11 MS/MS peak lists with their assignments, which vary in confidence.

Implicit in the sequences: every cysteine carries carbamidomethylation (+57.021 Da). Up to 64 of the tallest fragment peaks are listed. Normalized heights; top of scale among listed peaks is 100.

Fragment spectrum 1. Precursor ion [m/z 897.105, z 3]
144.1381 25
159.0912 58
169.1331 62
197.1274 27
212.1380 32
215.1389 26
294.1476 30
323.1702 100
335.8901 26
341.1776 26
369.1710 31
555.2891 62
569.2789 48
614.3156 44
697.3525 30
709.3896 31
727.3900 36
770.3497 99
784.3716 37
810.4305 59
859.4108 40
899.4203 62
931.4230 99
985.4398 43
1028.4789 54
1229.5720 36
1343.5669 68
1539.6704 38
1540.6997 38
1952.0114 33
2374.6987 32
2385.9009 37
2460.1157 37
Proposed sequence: LDGTQVITPPQPVN(+0.98)GWSNNTFQM(+15.99)K, 0.85
Organism: Caenorhabditis elegans
Stretches of unproven order: D2-V6, P9-Q11, P12-V13, N14-W16, S17-N18, N19-T20, F21-Q22, M23-K24
Marked peaks: 294.15 -> y2 | 569.28 -> y4 | 784.37 -> y6 | 985.44 -> y8 | 1343.57 -> y11 | 1539.67 -> y13 | 770.35 -> y13 2+ | 931.42 -> y16 2+ | 859.41 -> y23 3+ | 614.32 -> b6 | 727.39 -> b7 | 369.17 -> b4-H2O | 709.39 -> b7-H2O | 810.43 -> b8-H2O | 169.13 -> internal PV-CO | 197.13 -> internal PV | 215.14 -> internal IT | 323.17 -> internal PPQ | 159.09 -> imm W

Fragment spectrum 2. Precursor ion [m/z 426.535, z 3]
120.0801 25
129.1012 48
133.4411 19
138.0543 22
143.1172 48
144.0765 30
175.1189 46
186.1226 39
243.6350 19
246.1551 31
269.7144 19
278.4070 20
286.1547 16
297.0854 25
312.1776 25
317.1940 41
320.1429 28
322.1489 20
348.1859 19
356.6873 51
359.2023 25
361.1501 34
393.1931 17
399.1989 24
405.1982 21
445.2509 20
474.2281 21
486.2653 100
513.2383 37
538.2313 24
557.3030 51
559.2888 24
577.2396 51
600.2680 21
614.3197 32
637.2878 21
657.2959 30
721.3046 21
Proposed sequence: SRLEAGSGDT(-18.01)M(+15.99)R, 0.75; SRLEAGSGD(-18.01)TM(+15.99)R, 0.10
The fragments leave the site open.
Organism: Caenorhabditis elegans
Marked peaks for the first candidate: 175.12 -> y1 | 322.15 -> y2 | 405.20 -> y3 | 577.24 -> y5 | 721.30 -> y7 | 361.15 -> y7 2+ | 486.27 -> b4 | 243.64 -> b4 2+ | 557.30 -> b5 | 614.32 -> b6 | 513.24 -> y5-CH4SO | 657.30 -> y7-CH4SO

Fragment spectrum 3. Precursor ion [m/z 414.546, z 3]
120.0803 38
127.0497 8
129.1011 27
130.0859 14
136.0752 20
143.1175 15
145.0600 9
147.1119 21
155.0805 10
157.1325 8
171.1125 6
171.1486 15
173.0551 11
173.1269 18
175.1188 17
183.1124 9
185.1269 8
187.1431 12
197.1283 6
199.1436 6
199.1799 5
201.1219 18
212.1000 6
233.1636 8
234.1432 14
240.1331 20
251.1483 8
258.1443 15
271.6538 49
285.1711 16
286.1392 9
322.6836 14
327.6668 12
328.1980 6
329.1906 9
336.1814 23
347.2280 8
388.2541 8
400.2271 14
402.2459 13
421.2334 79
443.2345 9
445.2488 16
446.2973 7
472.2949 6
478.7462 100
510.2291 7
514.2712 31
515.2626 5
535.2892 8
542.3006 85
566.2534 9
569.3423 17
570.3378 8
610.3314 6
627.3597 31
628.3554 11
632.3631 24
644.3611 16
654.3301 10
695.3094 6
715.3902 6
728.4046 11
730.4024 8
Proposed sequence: DGLDGLP(+15.99)GRP(+15.99)GR, 0.70
Marked peaks: 175.12 -> y1 | 251.15 -> y4 2+ | 336.18 -> y6 2+ | 421.23 -> y8 2+ | 478.75 -> y9 2+ | 535.29 -> y10 2+ | 173.06 -> b2 | 286.14 -> b3 | 654.33 -> y6-NH3 | 327.67 -> y6-NH3 2+ | 145.06 -> a2 | 258.14 -> a3

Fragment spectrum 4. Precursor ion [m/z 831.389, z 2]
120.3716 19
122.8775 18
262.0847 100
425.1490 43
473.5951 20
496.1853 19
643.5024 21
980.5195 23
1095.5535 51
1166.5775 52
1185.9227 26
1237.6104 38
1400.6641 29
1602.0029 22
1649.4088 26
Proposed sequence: NM(+15.99)YAAN(+0.98)GIGCVLAYK, 0.90
Organism: Caenorhabditis elegans
Stretches of unproven order: N1-M2, G7-K15
Marked peaks: 980.52 -> y9 | 1095.55 -> y10 | 1166.58 -> y11 | 1237.61 -> y12 | 1400.66 -> y13 | 262.08 -> b2 | 425.15 -> b3 | 496.19 -> b4

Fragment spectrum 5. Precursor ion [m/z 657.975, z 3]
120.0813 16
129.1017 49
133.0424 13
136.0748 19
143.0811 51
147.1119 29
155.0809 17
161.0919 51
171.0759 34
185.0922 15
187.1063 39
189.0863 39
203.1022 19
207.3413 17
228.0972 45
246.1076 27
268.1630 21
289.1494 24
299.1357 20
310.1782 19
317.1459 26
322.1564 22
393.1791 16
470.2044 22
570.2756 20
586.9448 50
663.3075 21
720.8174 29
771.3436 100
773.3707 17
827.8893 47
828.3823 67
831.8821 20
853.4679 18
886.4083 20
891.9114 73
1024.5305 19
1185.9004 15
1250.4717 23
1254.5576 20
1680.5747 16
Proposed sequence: STGALTDADDGDRILCYK at M+1, 0.99
Organism: Caenorhabditis elegans
Stretches of unproven order: S1-T2, G11-L15
Marked peaks: 147.11 -> y1 | 310.18 -> y2 | 470.20 -> y3 | 1024.53 -> y8 | 570.28 -> y9 2+ | 1254.56 -> y10 | 663.31 -> y11 2+ | 720.82 -> y12 2+ | 771.34 -> y13 2+ | 827.89 -> y14 2+ | 891.91 -> y16 2+ | 189.09 -> b2 | 246.11 -> b3 | 317.15 -> b4 | 129.10 -> y1-H2O | 171.08 -> b2-H2O | 228.10 -> b3-H2O | 299.14 -> b4-H2O | 161.09 -> a2 | 289.15 -> a4 | 133.04 -> imm C(cam) | 136.07 -> imm Y

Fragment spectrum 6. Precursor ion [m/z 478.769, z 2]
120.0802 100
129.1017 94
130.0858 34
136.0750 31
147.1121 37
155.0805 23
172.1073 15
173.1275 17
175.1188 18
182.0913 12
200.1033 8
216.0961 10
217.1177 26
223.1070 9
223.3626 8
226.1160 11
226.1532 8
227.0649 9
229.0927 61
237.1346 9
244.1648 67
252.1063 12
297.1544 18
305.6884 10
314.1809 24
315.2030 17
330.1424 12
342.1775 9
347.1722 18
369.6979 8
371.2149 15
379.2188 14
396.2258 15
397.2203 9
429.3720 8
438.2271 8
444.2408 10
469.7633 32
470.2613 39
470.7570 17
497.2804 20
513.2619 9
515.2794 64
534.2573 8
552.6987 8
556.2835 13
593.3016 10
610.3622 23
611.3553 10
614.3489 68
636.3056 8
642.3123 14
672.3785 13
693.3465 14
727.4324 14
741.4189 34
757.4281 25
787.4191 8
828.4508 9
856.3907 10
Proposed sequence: GGNIVAEAPK at M+1, 0.90
Organism: Caenorhabditis elegans
Stretches of unproven order: G1-N3
Marked peaks: 147.11 -> y1 | 244.16 -> y2 | 315.20 -> y3 | 444.24 -> y4 | 515.28 -> y5 | 614.35 -> y6 | 727.43 -> y7 | 229.09 -> b3 | 342.18 -> b4 | 129.10 -> y1-H2O | 130.09 -> y1-NH3 | 226.15 -> y2-H2O | 314.18 -> a4

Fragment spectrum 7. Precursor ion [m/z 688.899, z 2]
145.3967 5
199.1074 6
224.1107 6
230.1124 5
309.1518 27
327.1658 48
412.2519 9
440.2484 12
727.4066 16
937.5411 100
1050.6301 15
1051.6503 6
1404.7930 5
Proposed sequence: PTQLPLPTSGLPR, 0.90
Organism: Caenorhabditis elegans
Stretches of unproven order: P1-T2, P5-L6, P7-R13
Marked peaks: 727.41 -> y7 | 937.54 -> y9 | 1050.63 -> y10 | 199.11 -> b2 | 327.17 -> b3 | 440.25 -> b4 | 309.15 -> b3-H2O | 412.25 -> a4 | 230.11 -> internal TQ

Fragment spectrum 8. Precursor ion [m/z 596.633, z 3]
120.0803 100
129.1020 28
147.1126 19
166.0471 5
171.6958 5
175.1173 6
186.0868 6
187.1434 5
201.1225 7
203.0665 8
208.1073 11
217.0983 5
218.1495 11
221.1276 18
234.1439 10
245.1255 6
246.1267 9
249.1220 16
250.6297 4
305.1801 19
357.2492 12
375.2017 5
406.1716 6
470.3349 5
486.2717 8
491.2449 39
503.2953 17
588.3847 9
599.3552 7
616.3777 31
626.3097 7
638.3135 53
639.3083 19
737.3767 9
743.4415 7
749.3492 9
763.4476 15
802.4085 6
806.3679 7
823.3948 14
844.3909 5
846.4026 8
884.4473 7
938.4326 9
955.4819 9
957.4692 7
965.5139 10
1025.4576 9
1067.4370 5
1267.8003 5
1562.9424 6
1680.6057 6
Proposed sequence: KFNLLFSN(+0.98)GQFGESAK, 0.90
Organism: Caenorhabditis elegans
Stretches of unproven order: K1-L4, S7-N8, G9-Q10, G12-E13
Marked peaks: 147.11 -> y1 | 218.15 -> y2 | 305.18 -> y3 | 491.24 -> y5 | 246.13 -> y5 2+ | 638.31 -> y6 | 823.39 -> y8 | 1025.46 -> y10 | 503.30 -> b4 | 616.38 -> b5 | 763.45 -> b6 | 965.51 -> b8 | 129.10 -> y1-H2O | 201.12 -> y2-NH3 | 749.35 -> y7-NH3 | 806.37 -> y8-NH3 | 486.27 -> b4-NH3 | 599.36 -> b5-NH3 | 588.38 -> a5 | 186.09 -> internal GQ | 203.07 -> internal SN(+0.98) | 375.20 -> internal FNL | 120.08 -> imm F

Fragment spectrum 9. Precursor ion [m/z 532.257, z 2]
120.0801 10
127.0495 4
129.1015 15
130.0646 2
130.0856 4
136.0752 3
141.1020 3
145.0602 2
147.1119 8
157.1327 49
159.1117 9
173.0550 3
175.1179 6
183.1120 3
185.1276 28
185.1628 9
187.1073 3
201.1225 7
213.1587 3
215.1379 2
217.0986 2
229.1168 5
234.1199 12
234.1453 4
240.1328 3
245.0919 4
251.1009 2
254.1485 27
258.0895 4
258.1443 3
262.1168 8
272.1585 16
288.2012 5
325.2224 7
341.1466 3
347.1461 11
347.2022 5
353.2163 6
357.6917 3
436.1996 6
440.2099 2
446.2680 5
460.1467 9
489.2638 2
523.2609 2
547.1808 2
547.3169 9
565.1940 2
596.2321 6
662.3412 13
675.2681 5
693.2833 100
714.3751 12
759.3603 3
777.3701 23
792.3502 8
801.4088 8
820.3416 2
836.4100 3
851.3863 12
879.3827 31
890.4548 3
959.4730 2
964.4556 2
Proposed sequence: GDLDDTVTAR at M+1, 0.90
Organism: Caenorhabditis elegans
Stretches of unproven order: G1-D2, T8-A9
Marked peaks: 175.12 -> y1 | 347.20 -> y3 | 446.27 -> y4 | 547.32 -> y5 | 662.34 -> y6 | 777.37 -> y7 | 890.45 -> y8 | 173.06 -> b2 | 759.36 -> y7-H2O | 145.06 -> a2 | 258.14 -> a3

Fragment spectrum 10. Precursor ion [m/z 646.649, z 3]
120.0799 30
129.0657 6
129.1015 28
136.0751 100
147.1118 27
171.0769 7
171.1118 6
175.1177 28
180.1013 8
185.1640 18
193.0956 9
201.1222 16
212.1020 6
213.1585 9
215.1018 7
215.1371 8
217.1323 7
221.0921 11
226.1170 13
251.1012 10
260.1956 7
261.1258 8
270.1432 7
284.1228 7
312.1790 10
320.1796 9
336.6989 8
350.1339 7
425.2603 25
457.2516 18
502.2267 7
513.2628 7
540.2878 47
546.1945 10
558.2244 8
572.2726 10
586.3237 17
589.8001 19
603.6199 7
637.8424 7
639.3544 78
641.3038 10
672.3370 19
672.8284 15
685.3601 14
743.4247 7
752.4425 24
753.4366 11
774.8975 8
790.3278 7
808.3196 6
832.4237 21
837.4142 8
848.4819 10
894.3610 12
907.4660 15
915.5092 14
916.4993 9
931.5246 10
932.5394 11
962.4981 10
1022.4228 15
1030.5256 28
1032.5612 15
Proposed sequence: AGPANM(+15.99)SYVDYLVDIHR at M+1, 0.95
Organism: Caenorhabditis elegans
Stretches of unproven order: A1-G2, A4-M6, S7-Y8
Marked peaks: 175.12 -> y1 | 312.18 -> y2 | 425.26 -> y3 | 540.29 -> y4 | 639.35 -> y5 | 320.18 -> y5 2+ | 752.44 -> y6 | 915.51 -> y7 | 1030.53 -> y8 | 603.62 -> y15 3+ | 129.07 -> b2 | 226.12 -> b3 | 558.22 -> b6 | 808.32 -> b8 | 1022.42 -> b10 | 790.33 -> b8-H2O | 185.16 -> internal LV-CO | 213.16 -> internal LV | 215.10 -> internal VD | 251.10 -> internal SY | 136.08 -> imm Y

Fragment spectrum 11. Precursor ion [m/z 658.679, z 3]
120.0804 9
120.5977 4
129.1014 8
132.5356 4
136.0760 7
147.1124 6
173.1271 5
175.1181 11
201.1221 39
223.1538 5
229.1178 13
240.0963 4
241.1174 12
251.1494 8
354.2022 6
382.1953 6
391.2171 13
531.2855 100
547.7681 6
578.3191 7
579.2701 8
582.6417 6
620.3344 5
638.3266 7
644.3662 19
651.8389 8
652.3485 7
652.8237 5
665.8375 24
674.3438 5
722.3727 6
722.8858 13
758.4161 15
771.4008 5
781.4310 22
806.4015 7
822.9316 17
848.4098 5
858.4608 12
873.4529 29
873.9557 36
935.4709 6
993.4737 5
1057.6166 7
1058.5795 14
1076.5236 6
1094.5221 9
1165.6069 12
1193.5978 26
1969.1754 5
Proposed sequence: no reliable match

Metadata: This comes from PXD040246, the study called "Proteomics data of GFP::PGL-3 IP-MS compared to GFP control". The sample comes from Caenorhabditis elegans. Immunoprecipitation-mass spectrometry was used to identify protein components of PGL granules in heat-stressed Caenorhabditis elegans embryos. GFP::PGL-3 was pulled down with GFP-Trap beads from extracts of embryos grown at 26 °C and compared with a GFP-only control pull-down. Recorded for this sample: material: embryos; treatment: heat stress (26 °C); extract: GFP-Trap immunoprecipitation. Digestion: trypsin. The fragmentation method was HCD, and the measurements were made on Orbitrap Exploris 480.